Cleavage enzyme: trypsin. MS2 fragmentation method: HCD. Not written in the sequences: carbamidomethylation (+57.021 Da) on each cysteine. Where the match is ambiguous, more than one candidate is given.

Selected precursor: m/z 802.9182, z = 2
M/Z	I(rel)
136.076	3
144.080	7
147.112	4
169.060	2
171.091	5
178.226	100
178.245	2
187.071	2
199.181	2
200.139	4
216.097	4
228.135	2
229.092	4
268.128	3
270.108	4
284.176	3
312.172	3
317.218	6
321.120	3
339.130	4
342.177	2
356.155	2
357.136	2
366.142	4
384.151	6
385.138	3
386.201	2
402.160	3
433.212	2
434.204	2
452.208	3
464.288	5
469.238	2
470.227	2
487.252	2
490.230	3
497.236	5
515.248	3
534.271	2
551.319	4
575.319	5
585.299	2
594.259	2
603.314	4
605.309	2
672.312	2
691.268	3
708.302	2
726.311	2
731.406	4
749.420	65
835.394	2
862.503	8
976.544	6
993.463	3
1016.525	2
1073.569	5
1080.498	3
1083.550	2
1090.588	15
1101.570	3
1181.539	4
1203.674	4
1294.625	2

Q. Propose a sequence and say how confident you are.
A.
* EGTNINNIPTSFGLK	99%

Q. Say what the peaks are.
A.
147.112 → y1+
169.060 → b2-H2O+
187.071 → b2+
200.139 → internal NI-CO
216.097 → internal TN
228.135 → internal NI
229.092 → internal NN
270.108 → b3-H2O+
317.218 → y3+
342.177 → internal NIN
384.151 → b4-H2O+
385.138 → b4-NH3+
386.201 → internal GTNI
402.160 → b4+
464.288 → y4+
487.252 → a5+
490.230 → internal PTSFG
497.236 → b5-H2O+
515.248 → b5+
551.319 → y5+
603.314 → internal PTSFGL
726.311 → b7-NH3+
731.406 → y7-H2O+
749.420 → y7+
862.503 → y8+
976.544 → y9+
1073.569 → y10-NH3+
1090.588 → y10+
1203.674 → y11+

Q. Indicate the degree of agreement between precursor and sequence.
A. Expected m/z 802.9176; deviation +0.8 ppm.

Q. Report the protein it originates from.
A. AT-hook motif nuclear-localized protein 4 (AHL4, Q9FHM5), residues 5 to 19 (shared; other genes: 2).

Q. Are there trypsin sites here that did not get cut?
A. No, none.

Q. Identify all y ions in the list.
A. y1, y3, y4, y5, y7, y8, y9, y10 and y11.